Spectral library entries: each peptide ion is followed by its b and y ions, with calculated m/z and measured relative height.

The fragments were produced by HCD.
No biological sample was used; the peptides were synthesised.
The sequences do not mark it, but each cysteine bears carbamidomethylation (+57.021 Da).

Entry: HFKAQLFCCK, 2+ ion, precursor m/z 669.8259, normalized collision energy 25
  147.113 | 50 y1
  285.135 | 950 b2
  307.143 | 180 y2
  413.230 | 100 b3
  467.174 | 210 y3
  484.267 | 50 b4
  516.758 | 20 b8^2
  527.762 | 80 y8^2
  596.773 | 50 b9^2
  601.296 | 460 y9^2
  612.325 | 90 b5
  614.242 | 240 y4
  725.409 | 120 b6
  727.327 | 110 y5
  855.385 | 100 y6
  872.478 | 130 b7
  926.422 | 490 y7
  1032.508 | 90 b8
  1054.517 | 1000 y8
  1192.539 | 40 b9
  1201.586 | 280 y9

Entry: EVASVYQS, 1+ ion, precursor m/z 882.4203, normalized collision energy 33
  229.118 | 919 b2
  234.108 | 487 y2
  300.155 | 595 b3
  387.187 | 1000 b4
  397.172 | 378 y3
  486.256 | 270 b5

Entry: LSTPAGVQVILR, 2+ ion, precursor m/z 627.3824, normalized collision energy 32
  175.119 | 80 y1
  201.123 | 80 b2
  288.203 | 70 y2
  401.287 | 80 y3
  428.274 | 10 y8^2
  476.801 | 1000 y9^2
  500.355 | 100 y4
  527.324 | 220 y10^2
  628.414 | 300 y5
  727.482 | 80 y6
  784.504 | 610 y7
  855.541 | 350 y8
  952.594 | 730 y9
  1053.641 | 60 y10
  1140.674 | 50 y11

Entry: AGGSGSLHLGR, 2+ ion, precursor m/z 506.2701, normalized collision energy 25
  129.066 | 111 b2
  175.119 | 111 y1
  186.087 | 185 b3
  232.140 | 444 y2
  273.119 | 148 b4
  341.703 | 74 y6^2
  345.224 | 370 y3
  370.214 | 185 y7^2
  413.730 | 370 y8^2
  442.241 | 926 y9^2
  470.752 | 1000 y10^2
  482.283 | 667 y4
  530.257 | 74 b7
  595.367 | 333 y5
  667.316 | 222 b8
  682.399 | 222 y6
  739.421 | 519 y7
  780.400 | 259 b9
  826.453 | 74 y8
  837.421 | 74 b10
  883.474 | 148 y9
  940.496 | 37 y10

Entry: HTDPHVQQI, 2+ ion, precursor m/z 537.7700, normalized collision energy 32
  132.102 | 120 y1
  239.114 | 300 b2
  260.160 | 170 y2
  294.630 | 430 b5^2
  344.164 | 160 b6^2
  354.141 | 1000 b3
  408.193 | 430 b7^2
  451.194 | 120 b4
  472.223 | 310 b8^2
  588.253 | 450 b5
  687.321 | 370 b6
  721.399 | 470 y6
  815.379 | 220 b7

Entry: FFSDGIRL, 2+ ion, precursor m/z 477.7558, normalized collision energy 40
  132.102 | 130 y1
  288.203 | 70 y2
  295.144 | 50 b2
  401.287 | 20 y3
  458.309 | 980 y4
  573.336 | 150 y5
  660.367 | 1000 y6
  807.436 | 270 y7

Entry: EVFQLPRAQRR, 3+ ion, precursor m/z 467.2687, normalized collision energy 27
  175.119 | 130 y1
  229.118 | 90 b2
  376.187 | 10 b3
  392.238 | 170 y6^2
  448.780 | 170 y7^2
  512.810 | 290 y8^2
  586.344 | 1000 y9^2
  613.344 | 40 b10^2
  635.878 | 80 y10^2

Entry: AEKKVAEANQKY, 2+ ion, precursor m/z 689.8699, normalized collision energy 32
  201.087 | 110 b2
  310.176 | 690 y2
  329.182 | 170 b3
  438.235 | 80 y3
  457.277 | 410 b4
  471.256 | 100 b9^2
  525.783 | 90 y9^2
  535.285 | 250 b10^2
  552.278 | 170 y4
  556.345 | 800 b5
  589.830 | 1000 y10^2
  599.333 | 960 b11^2
  623.315 | 340 y5
  627.382 | 270 b6
  654.351 | 80 y11^2
  752.357 | 210 y6
  756.425 | 330 b7
  823.394 | 740 y7
  827.462 | 280 b8
  922.463 | 670 y8
  941.505 | 210 b9
  1050.558 | 550 y9
  1069.564 | 560 b10
  1178.653 | 110 y10

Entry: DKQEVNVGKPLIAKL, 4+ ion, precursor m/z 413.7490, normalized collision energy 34
  132.102 | 370 y1
  244.129 | 340 b2
  251.119 | 80 b4^2
  260.197 | 570 y2
  327.731 | 300 y6^2
  331.234 | 490 y3
  372.188 | 360 b3
  391.779 | 70 y7^2
  420.289 | 200 y8^2
  444.318 | 240 y4
  469.823 | 140 y9^2
  501.230 | 1000 b4
  526.845 | 90 y10^2
  557.402 | 80 y5
  600.299 | 120 b5
  654.455 | 800 y6
  714.342 | 60 b6
  839.571 | 260 y8

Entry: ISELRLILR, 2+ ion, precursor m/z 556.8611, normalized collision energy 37
  175.119 | 910 y1
  201.123 | 130 b2
  288.203 | 100 y2
  330.166 | 80 b3
  335.740 | 30 y5^2
  356.721 | 20 b6^2
  392.282 | 1000 y6^2
  401.287 | 100 y3
  443.250 | 20 b4
  456.803 | 60 y7^2
  500.319 | 150 y8^2
  514.371 | 260 y4
  599.351 | 130 b5
  712.435 | 120 b6
  825.519 | 220 b7
  912.599 | 10 y7
  938.603 | 190 b8
  999.631 | 20 y8

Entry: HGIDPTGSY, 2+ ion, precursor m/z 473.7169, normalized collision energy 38
  182.081 | 740 y1
  195.088 | 280 b2
  269.113 | 180 y2
  308.172 | 170 b3
  423.199 | 1000 b4
  520.251 | 60 b5
  621.299 | 40 b6
  678.321 | 120 b7
  765.353 | 50 b8

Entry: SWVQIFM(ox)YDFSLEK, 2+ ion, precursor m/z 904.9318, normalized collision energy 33
  147.113 | 50 y1
  274.119 | 1000 b2
  276.155 | 60 y2
  373.187 | 210 b3
  389.239 | 50 y3
  476.271 | 140 y4
  501.246 | 100 b4
  598.271 | 20 y9^2
  614.330 | 40 b5
  623.340 | 170 y5
  738.367 | 100 y6
  901.430 | 160 y7
  1048.466 | 110 y8
  1195.534 | 240 y9
  1308.618 | 120 y10
  1436.677 | 50 y11
  1535.745 | 20 y12

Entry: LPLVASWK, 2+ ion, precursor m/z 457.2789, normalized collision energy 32
  147.113 | 160 y1
  211.144 | 480 b2
  324.228 | 40 b3
  333.192 | 150 y2
  400.737 | 1000 y7^2
  420.224 | 180 y3
  423.297 | 10 b4
  491.261 | 350 y4
  590.330 | 800 y5
  703.414 | 660 y6
  800.466 | 390 y7